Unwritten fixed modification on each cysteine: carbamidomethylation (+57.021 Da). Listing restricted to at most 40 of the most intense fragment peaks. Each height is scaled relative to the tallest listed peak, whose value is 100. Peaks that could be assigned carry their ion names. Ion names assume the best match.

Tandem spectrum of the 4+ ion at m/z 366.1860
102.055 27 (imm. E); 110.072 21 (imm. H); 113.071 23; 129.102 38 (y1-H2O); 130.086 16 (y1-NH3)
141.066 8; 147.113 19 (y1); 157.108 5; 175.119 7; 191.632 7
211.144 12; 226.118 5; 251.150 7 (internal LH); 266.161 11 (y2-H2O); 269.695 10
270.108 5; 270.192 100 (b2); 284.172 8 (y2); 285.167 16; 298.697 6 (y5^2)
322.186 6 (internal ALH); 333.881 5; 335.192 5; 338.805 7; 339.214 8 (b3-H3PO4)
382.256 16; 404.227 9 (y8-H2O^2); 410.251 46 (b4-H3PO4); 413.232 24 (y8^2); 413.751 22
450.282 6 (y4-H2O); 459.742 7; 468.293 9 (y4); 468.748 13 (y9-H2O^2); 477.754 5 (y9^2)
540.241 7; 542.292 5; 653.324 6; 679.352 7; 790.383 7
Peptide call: RLS[Phospho]AEGGDKALHK
Match probability: 0.99
Also possible: nothing close
Mods: phosphorylation on S3 | Formula: C58H101N20O22P | Precursor error: +0.8 ppm | Share of listed intensity explained: 66% | Cleavages seen: 7 of 12 | From protein: Zinc finger SWIM domain-containing protein 8 (ZSWIM8, A7E2V4) | Position in protein: 565-577 | Organism: Homo sapiens | Measured neutral mass: 1460.715 Da

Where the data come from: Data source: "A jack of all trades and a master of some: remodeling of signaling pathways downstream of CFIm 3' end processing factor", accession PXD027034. The sample derives from Homo sapiens. Recorded for this sample: material: cultured cells (cell line). The data come from Q Exactive HF.